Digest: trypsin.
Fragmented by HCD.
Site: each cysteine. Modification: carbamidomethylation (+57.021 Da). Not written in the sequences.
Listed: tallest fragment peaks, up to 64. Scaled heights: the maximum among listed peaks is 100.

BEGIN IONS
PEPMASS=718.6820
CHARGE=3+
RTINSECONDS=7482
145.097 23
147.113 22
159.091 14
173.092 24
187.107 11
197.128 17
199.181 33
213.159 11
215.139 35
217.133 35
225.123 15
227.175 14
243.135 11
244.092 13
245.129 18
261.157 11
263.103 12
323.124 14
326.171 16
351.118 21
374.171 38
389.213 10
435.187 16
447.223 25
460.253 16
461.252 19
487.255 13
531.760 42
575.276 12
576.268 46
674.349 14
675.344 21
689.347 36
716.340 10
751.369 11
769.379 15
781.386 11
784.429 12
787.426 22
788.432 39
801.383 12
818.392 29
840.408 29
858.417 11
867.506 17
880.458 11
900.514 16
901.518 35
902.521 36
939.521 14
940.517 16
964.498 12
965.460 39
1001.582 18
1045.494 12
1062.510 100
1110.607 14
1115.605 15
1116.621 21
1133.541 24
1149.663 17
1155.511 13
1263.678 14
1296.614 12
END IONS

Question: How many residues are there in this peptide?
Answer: Length: 20 residues.

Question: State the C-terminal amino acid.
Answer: Lysine, K.

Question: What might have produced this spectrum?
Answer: ELTVGTDAAYAPFEIENADK (very high, 99%)

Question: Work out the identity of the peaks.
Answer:
147.113 y1
215.139 a2
225.123 b2-H2O
243.135 b2
326.171 b3-H2O
374.171 int. PFE
447.223 y4
487.255 int. PFEI
531.760 y9++
576.268 y5
689.347 y6
716.340 b7
769.379 b8-H2O
818.392 y7
840.408 b9-H2O
858.417 b9
965.460 y8
1045.494 y9-NH3
1062.510 y9
1133.541 y10
1296.614 y11
Probable co-eluting peptide: TAFDVILVDAGANK/2 at m/z 717.38, with b2 173.092, y2 261.157, y4 389.213, b4 435.187, y5 460.253, y6 575.276, y7 674.349, y9 900.514